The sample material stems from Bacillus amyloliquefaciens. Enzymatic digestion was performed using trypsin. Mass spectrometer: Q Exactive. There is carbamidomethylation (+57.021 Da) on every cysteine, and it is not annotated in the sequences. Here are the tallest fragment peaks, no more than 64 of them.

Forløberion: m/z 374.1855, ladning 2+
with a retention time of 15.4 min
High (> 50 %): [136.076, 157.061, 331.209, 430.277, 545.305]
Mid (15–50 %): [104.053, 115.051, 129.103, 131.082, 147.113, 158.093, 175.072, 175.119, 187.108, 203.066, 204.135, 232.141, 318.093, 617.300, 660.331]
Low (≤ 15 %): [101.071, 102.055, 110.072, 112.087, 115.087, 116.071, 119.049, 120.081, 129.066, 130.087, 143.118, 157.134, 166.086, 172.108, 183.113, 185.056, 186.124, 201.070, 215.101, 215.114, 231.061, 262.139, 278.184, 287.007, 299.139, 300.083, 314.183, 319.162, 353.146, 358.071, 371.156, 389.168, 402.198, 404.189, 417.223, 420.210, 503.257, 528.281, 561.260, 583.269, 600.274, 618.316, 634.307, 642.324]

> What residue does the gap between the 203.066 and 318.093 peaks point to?
Observed difference: 115.027. Matching residue: aspartate (D). Residue mass: 115.027.

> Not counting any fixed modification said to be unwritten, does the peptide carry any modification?
Negative.

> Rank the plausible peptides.
#1 SDDVVGR - firm

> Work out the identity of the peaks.
112.087 is imm. R-NH3 | 158.093 is y1-NH3+ | 175.072 is a2+ | 175.119 is y1+ | 185.056 is b2-H2O+ | 187.108 is int. DV-CO | 203.066 is b2+ | 215.101 is int. DV | 215.114 is y2-NH3+ | 231.061 is int. DD | 232.141 is y2+ | 300.083 is b3-H2O+ | 314.183 is y3-NH3+ | 318.093 is b3+ | 331.209 is y3+ | 430.277 is y4+ | 528.281 is y5-NH3+ | 545.305 is y5+ | 642.324 is y6-H2O+ | 660.331 is y6+

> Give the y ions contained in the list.
y1, y2, y3, y4, y5 and y6.

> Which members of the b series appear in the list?
b2 and b3.